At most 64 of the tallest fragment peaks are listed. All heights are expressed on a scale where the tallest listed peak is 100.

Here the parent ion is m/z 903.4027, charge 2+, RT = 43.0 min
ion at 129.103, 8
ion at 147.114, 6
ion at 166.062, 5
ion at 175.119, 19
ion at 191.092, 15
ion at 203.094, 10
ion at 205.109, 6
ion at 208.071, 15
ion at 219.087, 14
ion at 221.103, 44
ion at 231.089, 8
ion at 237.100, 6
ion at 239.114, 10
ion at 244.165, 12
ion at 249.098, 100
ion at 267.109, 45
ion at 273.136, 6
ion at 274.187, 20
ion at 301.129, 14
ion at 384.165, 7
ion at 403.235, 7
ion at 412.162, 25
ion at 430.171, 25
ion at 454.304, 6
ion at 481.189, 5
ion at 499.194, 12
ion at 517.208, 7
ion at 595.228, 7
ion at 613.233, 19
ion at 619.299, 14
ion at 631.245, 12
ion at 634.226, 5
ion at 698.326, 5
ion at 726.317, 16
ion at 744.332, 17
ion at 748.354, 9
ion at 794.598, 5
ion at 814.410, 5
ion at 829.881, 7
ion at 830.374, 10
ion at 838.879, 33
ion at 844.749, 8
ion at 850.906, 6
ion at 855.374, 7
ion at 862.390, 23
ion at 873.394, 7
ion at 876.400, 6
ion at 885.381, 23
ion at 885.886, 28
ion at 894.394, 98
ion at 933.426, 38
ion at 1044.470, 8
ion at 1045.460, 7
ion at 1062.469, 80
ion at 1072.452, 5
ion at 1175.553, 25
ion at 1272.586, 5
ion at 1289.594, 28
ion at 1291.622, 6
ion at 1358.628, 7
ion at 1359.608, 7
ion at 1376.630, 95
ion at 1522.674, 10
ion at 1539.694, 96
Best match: [Acetyl]-SHYSNIEANESEEVR
P(correct): 90%
Alternative assignments: n/a
Modifications: acetylation on the N-terminus
Chemical formula: C74H112N22O31
Precursor error: +2.5 ppm
Backbone bonds with an ion: 11 of 14
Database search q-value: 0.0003
Protein's organism: Mus musculus
Labelled peaks: 175.119 [y1], 239.114 [a2], 249.098 [b2-H2O], 267.109 [b2], 273.136 [HY-CO internal], 274.187 [y2], 301.129 [HY internal], 412.162 [b3-H2O], 430.171 [b3], 499.194 [b4-H2O], 517.208 [b4], 613.233 [b5-H2O], 619.299 [y5], 631.245 [b5], 726.317 [b6-H2O], 744.332 [b6], 829.881 [y14-H2O 2+], 838.879 [y14 2+], 862.390 [y7], 894.394 [p-H2O 2+], 933.426 [y8], 1062.469 [y9], 1175.553 [y10], 1289.594 [y11], 1358.628 [y12-H2O], 1359.608 [y12-NH3], 1376.630 [y12], 1522.674 [y13-NH3], 1539.694 [y13]

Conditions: The origin of the sample is Mus musculus. The study asks whether glycolipid- and galectin-driven (GL-Lect) endocytosis operates in mouse intestinal enterocytes. Galectins in jejunum enterocyte lysates were enriched with lactose beads and identified by MS. His-tagged galectin-3 bound to jejunum (versus PBS alone) was pulled down with Ni-NTA to identify its binding partners. Recorded for this sample: strain: C57BL/6; material: jejunum enterocytes. Cleavage enzyme: trypsin. Which fragmentation method? HCD.